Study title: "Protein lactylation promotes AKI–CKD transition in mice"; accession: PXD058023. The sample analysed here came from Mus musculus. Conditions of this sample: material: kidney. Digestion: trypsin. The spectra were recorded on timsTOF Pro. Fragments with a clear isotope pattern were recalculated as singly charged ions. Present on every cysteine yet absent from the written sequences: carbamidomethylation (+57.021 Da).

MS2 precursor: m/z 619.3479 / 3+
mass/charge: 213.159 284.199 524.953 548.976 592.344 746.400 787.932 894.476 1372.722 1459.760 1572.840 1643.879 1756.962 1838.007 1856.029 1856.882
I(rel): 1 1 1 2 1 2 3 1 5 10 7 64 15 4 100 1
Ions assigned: y_7 746.400, y_11 1372.722, y_12 +S 1459.760, y_13 +L 1572.840, y_13(3+) 524.953, y_14 +A 1643.879, y_15 +L 1756.962, b_2 +VL 213.159, b_3 +A 284.199, precursor 1856.029
Call: VLALSQHK(hib)FASNVVEK
Posterior probability: 40%